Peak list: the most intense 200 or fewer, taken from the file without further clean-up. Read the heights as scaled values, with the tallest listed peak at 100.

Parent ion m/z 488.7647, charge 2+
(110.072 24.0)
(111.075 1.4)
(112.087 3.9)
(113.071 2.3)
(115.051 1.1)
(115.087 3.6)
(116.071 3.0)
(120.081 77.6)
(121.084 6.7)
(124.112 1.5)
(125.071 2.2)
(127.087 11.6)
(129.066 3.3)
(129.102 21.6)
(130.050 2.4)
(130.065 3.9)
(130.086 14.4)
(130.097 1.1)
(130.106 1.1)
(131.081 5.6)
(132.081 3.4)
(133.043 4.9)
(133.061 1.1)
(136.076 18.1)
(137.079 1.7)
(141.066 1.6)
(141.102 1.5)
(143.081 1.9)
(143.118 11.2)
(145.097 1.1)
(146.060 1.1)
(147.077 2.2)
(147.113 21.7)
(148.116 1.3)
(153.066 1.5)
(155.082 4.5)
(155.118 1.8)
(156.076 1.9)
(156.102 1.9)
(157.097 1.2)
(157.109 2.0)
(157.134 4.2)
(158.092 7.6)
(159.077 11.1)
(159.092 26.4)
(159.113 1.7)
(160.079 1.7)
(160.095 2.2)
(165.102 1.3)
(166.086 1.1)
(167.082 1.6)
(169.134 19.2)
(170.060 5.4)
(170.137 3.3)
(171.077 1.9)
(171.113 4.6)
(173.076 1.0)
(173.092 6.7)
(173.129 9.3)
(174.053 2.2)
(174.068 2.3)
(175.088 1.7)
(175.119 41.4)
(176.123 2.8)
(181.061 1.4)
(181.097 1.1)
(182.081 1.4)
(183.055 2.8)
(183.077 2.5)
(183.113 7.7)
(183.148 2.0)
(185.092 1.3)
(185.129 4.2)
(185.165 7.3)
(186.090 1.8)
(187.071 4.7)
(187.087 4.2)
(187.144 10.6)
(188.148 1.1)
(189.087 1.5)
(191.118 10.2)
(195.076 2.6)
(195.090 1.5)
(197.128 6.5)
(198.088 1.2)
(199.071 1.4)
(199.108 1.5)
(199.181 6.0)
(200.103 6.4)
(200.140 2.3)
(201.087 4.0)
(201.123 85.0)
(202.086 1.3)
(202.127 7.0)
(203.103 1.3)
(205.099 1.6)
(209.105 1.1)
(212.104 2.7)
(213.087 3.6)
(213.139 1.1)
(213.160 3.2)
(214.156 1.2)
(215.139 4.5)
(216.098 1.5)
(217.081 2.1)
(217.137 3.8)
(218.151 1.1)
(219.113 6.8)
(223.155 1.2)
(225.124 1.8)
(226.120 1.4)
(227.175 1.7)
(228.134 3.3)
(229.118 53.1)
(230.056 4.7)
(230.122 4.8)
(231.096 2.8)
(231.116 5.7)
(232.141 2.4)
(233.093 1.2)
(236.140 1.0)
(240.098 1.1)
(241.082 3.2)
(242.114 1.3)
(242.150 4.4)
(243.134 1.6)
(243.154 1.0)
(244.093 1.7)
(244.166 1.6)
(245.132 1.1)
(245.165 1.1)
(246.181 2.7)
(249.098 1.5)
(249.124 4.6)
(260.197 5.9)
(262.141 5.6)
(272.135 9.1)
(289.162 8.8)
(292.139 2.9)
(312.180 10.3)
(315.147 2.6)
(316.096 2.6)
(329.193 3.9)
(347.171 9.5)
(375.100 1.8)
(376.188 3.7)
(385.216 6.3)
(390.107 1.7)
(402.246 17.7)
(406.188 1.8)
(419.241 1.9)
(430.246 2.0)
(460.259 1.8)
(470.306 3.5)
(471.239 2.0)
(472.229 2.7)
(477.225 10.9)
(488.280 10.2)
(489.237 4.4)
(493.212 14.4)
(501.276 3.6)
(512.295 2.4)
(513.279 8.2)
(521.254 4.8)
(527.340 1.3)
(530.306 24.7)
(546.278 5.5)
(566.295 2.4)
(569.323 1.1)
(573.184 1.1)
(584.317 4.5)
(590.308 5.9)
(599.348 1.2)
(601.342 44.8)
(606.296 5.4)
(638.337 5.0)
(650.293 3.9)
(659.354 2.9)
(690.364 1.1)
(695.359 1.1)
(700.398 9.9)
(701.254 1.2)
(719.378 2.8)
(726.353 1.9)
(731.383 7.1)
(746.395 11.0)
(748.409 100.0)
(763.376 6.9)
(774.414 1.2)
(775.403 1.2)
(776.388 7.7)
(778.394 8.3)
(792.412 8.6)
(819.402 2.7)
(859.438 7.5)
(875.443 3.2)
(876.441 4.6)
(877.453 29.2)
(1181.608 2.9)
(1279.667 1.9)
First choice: VEFAQLNR (0.99)
Modifications: none
Chemical formula: C43H69N13O13
Calculated monoisotopic mass: 975.5138 Da
Precursor mass error: +1.1 ppm
From protein: SFRICE_021401 (SFRICE_021401, A0A2H1WN29)
Taxon: Spodoptera frugiperda
Residues whose order the peaks leave open: none
Ion assignments: 748.409 = y6; 201.123 = a2; 120.081 = Imm-F; 229.118 = b2; 601.342 = y5; 175.119 = y1; 877.453 = y7; 530.306 = y4; 402.246 = y3; 191.118 = int. FA-CO; 347.171 = int. FAQ; 272.135 = y2-NH3; 289.162 = y2; 513.279 = y4-NH3; 158.092 = y1-NH3; 859.438 = y7-H2O; 731.383 = y6-NH3; 202.127 = a2 isotope; 219.113 = int. FA; 121.084 = Imm-F isotope; 200.103 = int. AQ; 385.216 = y3-NH3; 230.122 = b2 isotope; 584.317 = y5-NH3; 242.150 = int. QL; 112.087 = Imm-R-NH3; 376.188 = b3; 228.134 = int. LN; 176.123 = y1 isotope; 512.295 = y4-H2O; 200.140 = int. LN-CO; 157.109 = y1-H2O; 460.259 = int. FAQL; 214.156 = int. QL-CO; 243.154 = int. QL isotope

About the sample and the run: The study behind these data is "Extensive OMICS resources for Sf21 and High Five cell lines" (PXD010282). Species in the dataset: Spodoptera frugiperda and Trichoplusia ni. Sample conditions: strain: Sf21; material: cells; extract: tryptic peptides, high pH reversed-phase prefractionated; method: MaxQuant Andromeda peak list, HCD FTMS. The protease used was trypsin. The peak lists were processed by MaxQuant, which moves fragments of known charge to their 1+ m/z.